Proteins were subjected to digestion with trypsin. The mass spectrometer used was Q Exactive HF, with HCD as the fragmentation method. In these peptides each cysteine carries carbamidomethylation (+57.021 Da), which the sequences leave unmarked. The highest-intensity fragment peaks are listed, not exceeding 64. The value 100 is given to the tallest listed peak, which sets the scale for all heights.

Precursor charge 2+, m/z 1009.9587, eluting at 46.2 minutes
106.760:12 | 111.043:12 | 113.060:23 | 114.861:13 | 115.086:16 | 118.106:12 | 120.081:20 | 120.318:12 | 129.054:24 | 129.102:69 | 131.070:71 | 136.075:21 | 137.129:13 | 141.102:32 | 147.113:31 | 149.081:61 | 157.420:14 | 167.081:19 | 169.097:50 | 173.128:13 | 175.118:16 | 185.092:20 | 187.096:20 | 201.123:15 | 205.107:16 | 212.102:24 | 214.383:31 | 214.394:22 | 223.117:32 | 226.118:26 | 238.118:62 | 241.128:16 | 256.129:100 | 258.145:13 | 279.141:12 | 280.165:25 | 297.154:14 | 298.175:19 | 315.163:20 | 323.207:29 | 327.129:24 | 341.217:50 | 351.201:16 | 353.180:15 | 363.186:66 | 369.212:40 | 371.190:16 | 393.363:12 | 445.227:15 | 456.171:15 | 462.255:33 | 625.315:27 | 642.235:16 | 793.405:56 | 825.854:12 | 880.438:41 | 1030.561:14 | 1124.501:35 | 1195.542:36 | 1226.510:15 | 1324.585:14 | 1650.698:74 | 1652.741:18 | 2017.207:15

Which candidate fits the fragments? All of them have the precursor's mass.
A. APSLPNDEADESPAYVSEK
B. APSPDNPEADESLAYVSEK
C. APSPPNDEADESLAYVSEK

It is A, APSLPNDEADESPAYVSEK.

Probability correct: 0.99
Assigned peaks:
ion	m/z
y1	147.113
y3	363.186
y4	462.255
y5	625.315
y7	793.405
y8	880.438
y10	1124.501
y11	1195.542
y12	1324.585
y15	1650.698
y15++	825.854
b2	169.097
b3	256.129
b4	369.212
b12	1226.510
y1-H2O	129.102
y2-H2O	258.145
y4-NH3	445.227
b3-H2O	238.118
b4-H2O	351.201
a2	141.102
a4	341.217
int PS-H2O	167.081
int SL-CO	173.128
int PS	185.092
int SL	201.123
int PN	212.102
int PSL-H2O	280.165
int PSL	298.175
int PND	327.129
int PNDE	456.171
int PNDEAD	642.235
Imm-Y	136.075